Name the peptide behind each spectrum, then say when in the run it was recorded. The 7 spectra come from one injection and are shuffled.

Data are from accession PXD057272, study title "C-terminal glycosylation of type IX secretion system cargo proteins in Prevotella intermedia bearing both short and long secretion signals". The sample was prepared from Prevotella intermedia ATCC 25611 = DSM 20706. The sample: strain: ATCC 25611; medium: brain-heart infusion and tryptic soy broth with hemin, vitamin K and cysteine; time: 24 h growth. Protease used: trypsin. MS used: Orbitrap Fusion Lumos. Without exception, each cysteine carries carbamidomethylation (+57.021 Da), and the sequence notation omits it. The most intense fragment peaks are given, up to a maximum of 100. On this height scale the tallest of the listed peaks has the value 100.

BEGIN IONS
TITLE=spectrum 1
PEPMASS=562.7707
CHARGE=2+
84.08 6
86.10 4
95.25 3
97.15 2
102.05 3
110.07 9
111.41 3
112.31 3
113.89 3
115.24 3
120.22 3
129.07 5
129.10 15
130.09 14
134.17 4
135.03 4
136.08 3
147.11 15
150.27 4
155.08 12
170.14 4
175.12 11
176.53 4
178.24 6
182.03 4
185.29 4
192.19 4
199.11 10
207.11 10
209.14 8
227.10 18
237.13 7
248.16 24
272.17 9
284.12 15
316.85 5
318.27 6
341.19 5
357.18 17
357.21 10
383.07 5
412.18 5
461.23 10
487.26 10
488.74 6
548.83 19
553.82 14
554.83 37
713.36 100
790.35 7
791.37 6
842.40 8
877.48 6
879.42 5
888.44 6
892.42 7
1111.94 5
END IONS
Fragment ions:
  102.05 immonium E
  129.07 b2
  175.12 y1
  272.17 y2
  284.12 GPE internal
  357.18 y6 2+
  412.18 b5
  461.23 y8-H2O 2+
  487.26 y4
  713.36 y6
  842.40 y7
Peptide call: AGGPEPETNPR [firm]
Recorded at 19.2 min

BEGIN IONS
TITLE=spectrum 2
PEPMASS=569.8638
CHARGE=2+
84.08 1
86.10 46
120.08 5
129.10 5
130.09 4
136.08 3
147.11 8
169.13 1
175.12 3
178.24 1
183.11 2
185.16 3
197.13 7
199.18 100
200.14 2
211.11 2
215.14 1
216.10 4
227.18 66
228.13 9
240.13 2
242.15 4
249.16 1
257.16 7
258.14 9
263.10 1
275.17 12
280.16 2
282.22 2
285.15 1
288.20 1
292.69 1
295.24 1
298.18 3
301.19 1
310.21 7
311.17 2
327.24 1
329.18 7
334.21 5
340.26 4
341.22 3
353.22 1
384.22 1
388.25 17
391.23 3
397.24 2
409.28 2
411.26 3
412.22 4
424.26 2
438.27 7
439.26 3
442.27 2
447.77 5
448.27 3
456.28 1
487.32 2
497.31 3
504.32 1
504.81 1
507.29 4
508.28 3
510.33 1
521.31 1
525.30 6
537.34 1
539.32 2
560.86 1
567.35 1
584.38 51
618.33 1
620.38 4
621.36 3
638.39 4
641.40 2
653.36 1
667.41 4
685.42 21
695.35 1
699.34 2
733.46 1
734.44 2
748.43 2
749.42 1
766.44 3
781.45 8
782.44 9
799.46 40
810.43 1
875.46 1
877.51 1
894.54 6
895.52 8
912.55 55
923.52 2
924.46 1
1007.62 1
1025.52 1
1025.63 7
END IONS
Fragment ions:
  84.08 immonium K-NH3
  86.10 immonium L/I
  129.10 y1-H2O
  130.09 y1-NH3
  147.11 y1
  169.13 PV-CO internal
  197.13 PV internal
  199.18 a2
  200.14 LN-CO internal
  216.10 NT internal
  227.18 b2
  228.13 LN internal
  242.15 IQ internal
  257.16 y2-H2O
  258.14 y2-NH3
  275.17 y2
  280.16 TPV-H2O internal
  292.69 y5 2+
  298.18 TPV internal
  310.21 PVI internal
  311.17 LNT-H2O internal
  329.18 LNT internal
  334.21 y6-H2O 2+
  340.26 b3
  341.22 LLN internal
  388.25 y3
  391.23 y7-H2O 2+
  411.26 TPVI internal
  412.22 NTPV internal
  438.27 PVIQ internal
  442.27 LLNT internal
  447.77 y8-H2O 2+
  448.27 y8-NH3 2+
  487.32 y4
  504.32 y9-H2O 2+
  504.81 y9-NH3 2+
  537.34 b5-H2O
  560.86 precursor-H2O 2+
  567.35 y5-NH3
  584.38 y5
  667.41 y6-H2O
  685.42 y6
  733.46 b7-H2O
  734.44 b7-NH3
  781.45 y7-H2O
  782.44 y7-NH3
  799.46 y7
  894.54 y8-H2O
  895.52 y8-NH3
  912.55 y8
  1007.62 y9-H2O
  1025.63 y9
Peptide call: LLLNTPVIQK [firm]
Recorded at 38.2 min

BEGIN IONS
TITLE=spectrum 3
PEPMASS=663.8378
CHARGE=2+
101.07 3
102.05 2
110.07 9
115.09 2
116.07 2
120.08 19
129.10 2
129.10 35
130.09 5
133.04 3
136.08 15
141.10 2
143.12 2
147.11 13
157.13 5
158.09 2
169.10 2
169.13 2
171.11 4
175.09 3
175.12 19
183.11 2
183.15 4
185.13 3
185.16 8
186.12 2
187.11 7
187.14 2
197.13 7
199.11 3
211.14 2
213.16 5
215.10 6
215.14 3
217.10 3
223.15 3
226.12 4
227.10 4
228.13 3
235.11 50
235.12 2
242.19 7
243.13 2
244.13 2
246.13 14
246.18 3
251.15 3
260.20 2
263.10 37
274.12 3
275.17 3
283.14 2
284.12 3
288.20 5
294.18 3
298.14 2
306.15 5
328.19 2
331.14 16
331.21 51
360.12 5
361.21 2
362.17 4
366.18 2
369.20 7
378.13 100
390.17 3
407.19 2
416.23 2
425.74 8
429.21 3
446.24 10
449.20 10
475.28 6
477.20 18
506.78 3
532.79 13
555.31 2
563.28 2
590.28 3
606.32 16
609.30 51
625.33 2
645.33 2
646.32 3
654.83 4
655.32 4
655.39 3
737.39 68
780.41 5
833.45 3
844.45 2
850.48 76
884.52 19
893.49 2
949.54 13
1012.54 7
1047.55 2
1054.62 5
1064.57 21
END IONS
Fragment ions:
  120.08 immonium F
  136.08 immonium Y
  158.09 y1-NH3
  175.12 y1
  185.16 VL-CO internal
  187.11 DV-CO internal
  213.16 VL internal
  215.10 DV internal
  235.11 a2
  242.19 LK internal
  263.10 b2
  328.19 DVL internal
  331.21 y3
  360.12 b3-H2O
  362.17 FDV internal
  369.20 y6 2+
  378.13 b3
  407.19 KYD internal
  425.74 y7 2+
  429.21 y4-NH3
  446.24 y4
  449.20 a4
  475.28 y8 2+
  477.20 b4
  532.79 y9 2+
  590.28 b5
  606.32 y10 2+
  609.30 y5
  654.83 precursor-H2O 2+
  655.32 precursor-NH3 2+
  737.39 y6
  833.45 y7-NH3
  850.48 y7
  949.54 y8
  1047.55 y9-NH3
  1064.57 y9
Peptide call: DFDVLKYDGVR [firm]
Recorded at 40.1 min

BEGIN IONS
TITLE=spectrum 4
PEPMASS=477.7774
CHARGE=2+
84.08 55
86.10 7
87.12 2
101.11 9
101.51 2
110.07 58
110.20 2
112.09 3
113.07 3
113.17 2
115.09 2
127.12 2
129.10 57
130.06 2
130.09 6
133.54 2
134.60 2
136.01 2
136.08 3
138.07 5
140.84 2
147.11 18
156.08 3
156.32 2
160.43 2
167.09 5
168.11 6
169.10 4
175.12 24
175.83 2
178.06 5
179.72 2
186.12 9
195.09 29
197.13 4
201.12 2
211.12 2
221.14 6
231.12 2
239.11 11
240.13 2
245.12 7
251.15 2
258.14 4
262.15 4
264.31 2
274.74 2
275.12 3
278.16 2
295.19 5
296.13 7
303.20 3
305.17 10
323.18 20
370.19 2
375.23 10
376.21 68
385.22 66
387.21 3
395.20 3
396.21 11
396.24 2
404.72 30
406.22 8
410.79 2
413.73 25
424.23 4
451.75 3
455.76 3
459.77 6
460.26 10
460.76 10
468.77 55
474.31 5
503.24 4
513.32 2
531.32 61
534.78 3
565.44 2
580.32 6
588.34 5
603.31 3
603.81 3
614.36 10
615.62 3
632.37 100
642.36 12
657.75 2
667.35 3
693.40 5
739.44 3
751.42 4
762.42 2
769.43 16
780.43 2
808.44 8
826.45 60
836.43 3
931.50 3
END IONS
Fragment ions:
  84.08 immonium K-NH3
  86.10 immonium L/I
  101.11 a1
  110.07 immonium H
  112.09 immonium R-NH3
  167.09 GH-CO internal
  168.11 b2-H2O
  169.10 b2-NH3
  175.12 y1
  186.12 b2
  195.09 GH internal
  201.12 IS internal
  211.12 HT-CO internal
  239.11 HT internal
  240.13 TGV-H2O internal
  245.12 y2-NH3
  258.14 TGV internal
  262.15 y2
  295.19 a3
  296.13 GHT internal
  305.17 b3-H2O
  323.18 b3
  375.23 y3
  376.21 y7-H2O 2+
  385.22 y7 2+
  395.20 HTGV internal
  396.24 a4
  404.72 y8-H2O 2+
  406.22 b4-H2O
  413.73 y8 2+
  424.23 b4
  468.77 precursor-H2O 2+
  474.31 y4
  513.32 y5-H2O
  531.32 y5
  580.32 b6
  614.36 y6-H2O
  632.37 y6
  693.40 b7
  751.42 y7-H2O
  762.42 b8-H2O
  769.43 y7
  780.43 b8
  808.44 y8-H2O
  826.45 y8
Peptide call: KGHTGVISR [firm]
Recorded at 17.8 min

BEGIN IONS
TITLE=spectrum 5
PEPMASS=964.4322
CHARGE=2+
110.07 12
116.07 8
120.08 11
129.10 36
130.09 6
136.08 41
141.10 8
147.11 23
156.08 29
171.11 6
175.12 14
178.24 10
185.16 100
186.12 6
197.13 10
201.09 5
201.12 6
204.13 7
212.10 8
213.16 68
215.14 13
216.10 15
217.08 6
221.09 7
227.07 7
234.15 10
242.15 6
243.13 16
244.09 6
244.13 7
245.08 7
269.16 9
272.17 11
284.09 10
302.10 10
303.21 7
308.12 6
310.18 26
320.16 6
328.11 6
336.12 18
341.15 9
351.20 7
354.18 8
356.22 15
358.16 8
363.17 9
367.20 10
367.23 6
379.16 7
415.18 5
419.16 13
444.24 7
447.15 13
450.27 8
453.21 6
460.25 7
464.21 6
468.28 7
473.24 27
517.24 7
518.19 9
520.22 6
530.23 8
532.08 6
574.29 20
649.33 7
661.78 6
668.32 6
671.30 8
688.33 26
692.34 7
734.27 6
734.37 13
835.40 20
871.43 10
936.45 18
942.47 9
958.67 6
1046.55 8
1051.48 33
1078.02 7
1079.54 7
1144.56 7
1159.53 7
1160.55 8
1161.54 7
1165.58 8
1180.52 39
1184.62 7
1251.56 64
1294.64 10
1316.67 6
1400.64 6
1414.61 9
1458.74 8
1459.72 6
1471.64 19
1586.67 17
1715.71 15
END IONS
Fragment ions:
  120.08 immonium F
  129.10 y1-H2O
  130.09 y1-NH3
  136.08 immonium Y
  147.11 y1
  185.16 a2
  201.09 AE internal
  213.16 b2
  215.14 LE-CO internal
  216.10 NT internal
  217.08 DT internal
  221.09 GY internal
  227.07 ED-H2O internal
  243.13 LE internal
  245.08 ED internal
  284.09 EDG-H2O internal
  302.10 EDG internal
  310.18 y2
  336.12 DGY internal
  358.16 LED internal
  363.17 TFN internal
  379.16 NTY internal
  415.18 LEDG internal
  464.21 TFNT internal
  473.24 y3
  574.29 y4
  671.30 y5-NH3
  688.33 y5
  835.40 y6
  936.45 y7
  1051.48 y8
  1180.52 y9
  1251.56 y10
  1414.61 y11
  1471.64 y12
  1586.67 y13
  1715.71 y14
Peptide call: VLEDGYAEDTFNTYYK [firm]
Recorded at 41.6 min

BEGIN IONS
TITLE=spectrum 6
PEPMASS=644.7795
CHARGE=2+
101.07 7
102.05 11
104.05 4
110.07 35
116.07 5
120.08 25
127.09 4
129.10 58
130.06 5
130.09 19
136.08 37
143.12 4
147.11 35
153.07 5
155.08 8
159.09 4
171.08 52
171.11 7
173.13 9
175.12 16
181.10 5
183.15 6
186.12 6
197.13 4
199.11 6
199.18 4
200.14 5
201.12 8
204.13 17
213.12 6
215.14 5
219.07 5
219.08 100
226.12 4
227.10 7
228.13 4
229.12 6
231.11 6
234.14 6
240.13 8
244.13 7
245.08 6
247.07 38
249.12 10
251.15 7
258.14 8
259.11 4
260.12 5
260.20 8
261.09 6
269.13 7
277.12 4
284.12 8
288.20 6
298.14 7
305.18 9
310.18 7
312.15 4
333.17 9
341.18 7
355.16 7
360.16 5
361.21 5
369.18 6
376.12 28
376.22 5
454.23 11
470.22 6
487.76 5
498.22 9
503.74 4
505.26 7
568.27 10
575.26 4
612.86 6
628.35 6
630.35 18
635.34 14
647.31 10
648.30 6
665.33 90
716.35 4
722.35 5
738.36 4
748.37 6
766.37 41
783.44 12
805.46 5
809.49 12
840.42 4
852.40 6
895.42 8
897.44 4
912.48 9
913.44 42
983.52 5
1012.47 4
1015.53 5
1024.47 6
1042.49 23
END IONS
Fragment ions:
  102.05 immonium E
  104.05 immonium M
  120.08 immonium F
  129.10 y1-H2O
  130.09 y1-NH3
  136.08 immonium Y
  147.11 y1
  171.11 TP-CO internal
  181.10 TP-H2O internal
  199.11 TP internal
  219.08 a2
  231.11 FT-H2O internal
  247.07 b2
  249.12 FT internal
  259.11 EF-H2O internal
  261.09 ME internal
  269.13 PNG internal
  277.12 EF internal
  310.18 y2
  333.17 y6 2+
  376.12 b3
  454.23 y4
  568.27 y5
  647.31 y6-H2O
  648.30 y6-NH3
  665.33 y6
  748.37 y7-H2O
  766.37 y7
  895.42 y8-H2O
  913.44 y8
  1024.47 y9-H2O
  1042.49 y9
Peptide call: DMEFTPNGSYK [firm]
Recorded at 33.7 min

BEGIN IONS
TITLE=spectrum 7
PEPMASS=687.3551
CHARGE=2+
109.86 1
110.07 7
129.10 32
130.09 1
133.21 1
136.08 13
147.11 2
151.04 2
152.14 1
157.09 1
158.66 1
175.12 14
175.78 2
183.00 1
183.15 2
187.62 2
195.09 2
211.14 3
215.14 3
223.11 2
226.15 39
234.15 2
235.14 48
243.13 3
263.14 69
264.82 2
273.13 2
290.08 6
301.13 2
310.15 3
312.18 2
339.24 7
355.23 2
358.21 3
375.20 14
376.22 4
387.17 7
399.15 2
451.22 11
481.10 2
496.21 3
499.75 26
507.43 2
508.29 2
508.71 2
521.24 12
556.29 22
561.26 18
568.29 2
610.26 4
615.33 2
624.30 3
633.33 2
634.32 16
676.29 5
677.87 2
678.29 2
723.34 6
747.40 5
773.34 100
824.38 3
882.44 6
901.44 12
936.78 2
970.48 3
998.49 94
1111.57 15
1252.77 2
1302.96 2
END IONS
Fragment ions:
  136.08 immonium Y
  175.12 y1
  183.15 LP-CO internal
  211.14 LP internal
  226.15 PK internal
  235.14 a2
  263.14 b2
  339.24 LPK internal
  358.21 b3-H2O
  375.20 y3
  376.22 b3
  387.17 y7 2+
  399.15 PDAD internal
  451.22 y8 2+
  499.75 y9 2+
  556.29 y10 2+
  561.26 y5
  624.30 PKPDAD internal
  676.29 y6
  773.34 y7
  901.44 y8
  998.49 y9
  1111.57 y10
Peptide call: YVLPKPDADAER [firm]
Recorded at 27.5 min